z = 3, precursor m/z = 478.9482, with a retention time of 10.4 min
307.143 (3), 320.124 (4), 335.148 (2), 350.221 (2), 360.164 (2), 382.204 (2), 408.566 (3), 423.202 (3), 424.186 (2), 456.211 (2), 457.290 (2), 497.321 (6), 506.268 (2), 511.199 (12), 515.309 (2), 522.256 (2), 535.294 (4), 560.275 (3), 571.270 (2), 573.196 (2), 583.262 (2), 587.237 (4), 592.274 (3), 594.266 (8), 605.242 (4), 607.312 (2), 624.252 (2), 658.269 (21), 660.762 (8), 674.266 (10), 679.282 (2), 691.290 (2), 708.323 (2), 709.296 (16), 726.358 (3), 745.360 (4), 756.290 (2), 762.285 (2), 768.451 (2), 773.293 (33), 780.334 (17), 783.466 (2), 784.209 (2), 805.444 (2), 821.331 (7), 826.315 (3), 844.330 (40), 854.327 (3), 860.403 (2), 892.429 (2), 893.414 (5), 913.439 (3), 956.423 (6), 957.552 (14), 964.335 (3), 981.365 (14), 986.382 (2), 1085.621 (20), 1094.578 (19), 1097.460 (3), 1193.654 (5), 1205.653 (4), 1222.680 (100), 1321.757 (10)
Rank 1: LVHGDIFRPPRK
How sure: 0.90
Modified residues: none
Chemical formula: C66H107N21O15
Theoretical neutral mass: 1433.8256 Da
Mass error: -1.9 ppm
Matched intensity: 31%
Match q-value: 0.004
Species: Mus musculus
Measured neutral mass: 1433.823 Da
Residues the ladder does not order: G4-D5, I6-R8, P9-K12
Peak identities: 497.321 = y4, 457.290 = y7++, 1085.621 = y9, 1222.680 = y10, 1321.757 = y11, 350.221 = b3, 783.466 = y6-NH3, 1205.653 = y10-NH3, 423.202 = int. HGDI
Apparently also in the isolation window: IADFGM[Oxidation]C[Carbamidomethyl]K, 2+, precursor 479.21. Ions: 307.143 = y2, 511.199 = y4, 658.269 = y5, 773.293 = y6, 844.330 = y7

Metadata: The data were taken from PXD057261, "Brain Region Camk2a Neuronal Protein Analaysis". organism=Mus musculus. Conditions of this sample: extract: BONCAT-labelled protein enrichment (DBCO beads). Cleaved with trypsin. MS/MS acquired on timsTOF Pro.